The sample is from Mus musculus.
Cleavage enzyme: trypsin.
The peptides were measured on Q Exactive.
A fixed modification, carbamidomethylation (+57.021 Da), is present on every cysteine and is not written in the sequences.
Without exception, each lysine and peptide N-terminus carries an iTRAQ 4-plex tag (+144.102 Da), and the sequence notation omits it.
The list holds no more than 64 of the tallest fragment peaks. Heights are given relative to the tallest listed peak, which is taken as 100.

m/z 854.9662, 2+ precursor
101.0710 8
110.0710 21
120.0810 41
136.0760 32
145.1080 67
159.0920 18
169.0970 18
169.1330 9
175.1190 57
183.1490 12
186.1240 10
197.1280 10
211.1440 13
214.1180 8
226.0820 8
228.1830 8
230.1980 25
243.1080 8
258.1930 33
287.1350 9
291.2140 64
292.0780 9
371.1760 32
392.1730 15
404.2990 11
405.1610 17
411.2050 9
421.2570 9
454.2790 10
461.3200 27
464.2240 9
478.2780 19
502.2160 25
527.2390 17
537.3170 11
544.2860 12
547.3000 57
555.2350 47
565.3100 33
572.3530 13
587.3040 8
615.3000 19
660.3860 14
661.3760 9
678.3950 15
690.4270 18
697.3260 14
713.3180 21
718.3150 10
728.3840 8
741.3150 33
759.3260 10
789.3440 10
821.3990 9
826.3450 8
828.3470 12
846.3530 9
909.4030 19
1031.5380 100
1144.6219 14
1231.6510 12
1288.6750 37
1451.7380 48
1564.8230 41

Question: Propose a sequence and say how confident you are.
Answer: LYGSLPLCMLLER
Estimated probability: 99%

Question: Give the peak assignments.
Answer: 1031.5380 y8 | 145.1080 cleaved tag | 175.1190 y1 | 547.3000 b4-18 | 1451.7380 y12 | 1288.6750 y11 | 258.1930 b1 | 565.3100 b4 | 371.1760 internal PLC | 136.0760 imm. Y | 502.2160 internal PLCM | 230.1980 a1 | 615.3000 internal PLCML | 478.2780 b3 | 405.1610 internal LCM | 678.3950 b5 | 660.3860 b5-18 | 1144.6219 y9 | 1231.6510 y10 | 537.3170 a4 | 287.1350 y2-17 | 421.2570 b2 | 821.3990 y6 | 661.3760 y5 | 411.2050 y6^2 | 728.3840 internal PLCMLL